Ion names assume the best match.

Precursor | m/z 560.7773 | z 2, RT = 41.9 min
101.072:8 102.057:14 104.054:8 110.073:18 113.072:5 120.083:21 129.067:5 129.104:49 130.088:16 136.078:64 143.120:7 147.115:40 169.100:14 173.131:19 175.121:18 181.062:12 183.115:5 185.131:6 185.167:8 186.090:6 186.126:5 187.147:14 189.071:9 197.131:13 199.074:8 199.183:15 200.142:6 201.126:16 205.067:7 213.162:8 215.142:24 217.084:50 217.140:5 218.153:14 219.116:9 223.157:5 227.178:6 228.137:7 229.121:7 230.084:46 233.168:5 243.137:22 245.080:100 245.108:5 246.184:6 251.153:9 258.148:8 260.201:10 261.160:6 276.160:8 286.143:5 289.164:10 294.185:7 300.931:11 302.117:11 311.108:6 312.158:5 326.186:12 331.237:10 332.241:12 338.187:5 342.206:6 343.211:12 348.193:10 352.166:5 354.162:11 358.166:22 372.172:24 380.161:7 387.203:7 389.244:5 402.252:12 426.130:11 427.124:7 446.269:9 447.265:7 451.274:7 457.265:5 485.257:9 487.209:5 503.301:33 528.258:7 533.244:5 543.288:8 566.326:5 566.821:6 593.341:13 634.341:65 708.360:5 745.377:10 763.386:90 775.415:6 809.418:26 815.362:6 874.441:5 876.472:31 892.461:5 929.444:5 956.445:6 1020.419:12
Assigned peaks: y(1) (175.121), y(2) (289.164), y(3) (402.252), y(4) (503.301), y(5) (634.341), y(6) (763.386), y(7) (876.472), b(2) (245.080), b(3) (358.166), b(4) (487.209), y(6)-H2O (745.377), a(2) (217.084), imm E (102.057), imm M (104.054)
Best candidate: DEIEMTINR - confident
Error: +15.2 ppm
Matched intensity: 33%
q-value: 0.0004
Source protein: Glycosyltransferase family 4 protein (RAK27_07430, A0AAW9JV64)
Taxon: Carnobacterium maltaromaticum
Residues whose order the peaks leave open: D1-E2

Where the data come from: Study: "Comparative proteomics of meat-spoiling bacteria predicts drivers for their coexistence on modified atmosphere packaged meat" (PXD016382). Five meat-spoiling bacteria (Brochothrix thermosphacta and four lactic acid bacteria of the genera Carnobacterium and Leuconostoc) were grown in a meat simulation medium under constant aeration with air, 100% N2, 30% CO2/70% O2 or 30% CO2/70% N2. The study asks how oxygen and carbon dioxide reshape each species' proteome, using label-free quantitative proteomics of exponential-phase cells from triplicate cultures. Sample conditions: material: bacterial cells; medium: meat simulation medium; time: exponential growth phase. Protein cleavage by trypsin. Note that the data were acquired on Q Exactive HF-X with HCD fragmentation.